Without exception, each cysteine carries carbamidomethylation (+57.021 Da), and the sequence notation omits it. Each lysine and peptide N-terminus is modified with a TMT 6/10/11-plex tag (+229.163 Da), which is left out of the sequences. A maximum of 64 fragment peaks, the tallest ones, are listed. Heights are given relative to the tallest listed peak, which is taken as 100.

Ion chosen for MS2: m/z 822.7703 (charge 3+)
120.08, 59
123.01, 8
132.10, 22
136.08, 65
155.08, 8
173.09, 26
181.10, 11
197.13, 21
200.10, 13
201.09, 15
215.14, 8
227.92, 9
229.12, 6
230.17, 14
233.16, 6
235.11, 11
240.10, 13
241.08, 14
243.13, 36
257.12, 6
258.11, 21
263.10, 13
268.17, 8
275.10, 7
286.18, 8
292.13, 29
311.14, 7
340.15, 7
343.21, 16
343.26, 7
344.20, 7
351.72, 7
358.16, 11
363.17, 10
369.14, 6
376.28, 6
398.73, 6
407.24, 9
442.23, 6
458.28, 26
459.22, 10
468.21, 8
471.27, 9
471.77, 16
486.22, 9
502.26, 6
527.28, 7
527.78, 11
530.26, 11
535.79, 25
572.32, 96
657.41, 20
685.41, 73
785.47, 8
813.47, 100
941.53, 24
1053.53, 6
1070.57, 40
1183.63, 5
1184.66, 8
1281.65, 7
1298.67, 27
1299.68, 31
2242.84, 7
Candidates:
  LDNLQQEIDFLTALYQAEL, 99%
Modified residues: only the fixed ones; Chemical formula: C109[13C]4H177N24[15N]O36; Calculated monoisotopic mass: 2465.2893 Da; Error: -0.1 ppm; Share of listed intensity explained: 78%; Backbone bonds with an ion: 9 of 18; Protein match: Keratin, type II cytoskeletal 1 (KRT1, P04264); Position in protein: 305-323; Precursor neutral mass: 2465.289 Da; Cleavage: one end was not made by the enzyme
Explained peaks:
120.08, 59 <imm F>
123.01, 8 <unknown>
132.10, 22 <y1+>
136.08, 65 <imm Y>
155.08, 8 <TA-H2O internal>
173.09, 26 <TA internal>
181.10, 11 <unknown>
197.13, 21 <LT-H2O internal>
200.10, 13 <QA internal>
201.09, 15 <AE internal>
215.14, 8 <LT internal>
227.92, 9 <unknown>
229.12, 6 <ID internal>
230.17, 14 <cleaved tag>
233.16, 6 <unknown>
235.11, 11 <DF-CO internal>
240.10, 13 <QE-H2O internal>
241.08, 14 <unknown>
243.13, 36 <y2-H2O+>
257.12, 6 <QQ internal>
258.11, 21 <QE internal>
263.10, 13 <DF internal>
268.17, 8 <LTA-H2O internal>
275.10, 7 <unknown>
286.18, 8 <LTA internal>
292.13, 29 <YQ internal>
311.14, 7 <unknown>
340.15, 7 <EID-H2O internal>
343.21, 16 <unknown>
343.26, 7 <b1+>
344.20, 7 <unknown>
351.72, 7 <unknown>
358.16, 11 <EID internal>
363.17, 10 <YQA internal>
369.14, 6 <unknown>
376.28, 6 <unknown>
398.73, 6 <unknown>
407.24, 9 <unknown>
442.23, 6 <y4-H2O+>
458.28, 26 <b2+>
459.22, 10 <unknown>
468.21, 8 <unknown>
471.27, 9 <unknown>
471.77, 16 <unknown>
486.22, 9 <QEID internal>
502.26, 6 <unknown>
527.28, 7 <unknown>
527.78, 11 <unknown>
530.26, 11 <unknown>
535.79, 25 <unknown>
572.32, 96 <b3+>
657.41, 20 <a4+>
685.41, 73 <b4+>
785.47, 8 <a5+>
813.47, 100 <b5+>
941.53, 24 <b6+>
1053.53, 6 <unknown>
1070.57, 40 <b7+>
1183.63, 5 <unknown>
1184.66, 8 <unknown>
1281.65, 7 <b9-NH3+>
1298.67, 27 <b9+>
1299.68, 31 <b9+ iso1>
2242.84, 7 <unknown>

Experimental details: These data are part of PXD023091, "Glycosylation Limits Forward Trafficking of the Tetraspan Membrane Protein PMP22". The sample analysed here came from Homo sapiens. Sample conditions: strain: HEK293; material: cell lysate; treatment: anti-myc co-immunoprecipitation (PMP22 bait); extract: anti-myc immunoprecipitate; method: TMT 6-plex, MudPIT LC-MS/MS. The peptides come from proteins digested with trypsin. Fragment ions were generated by HCD.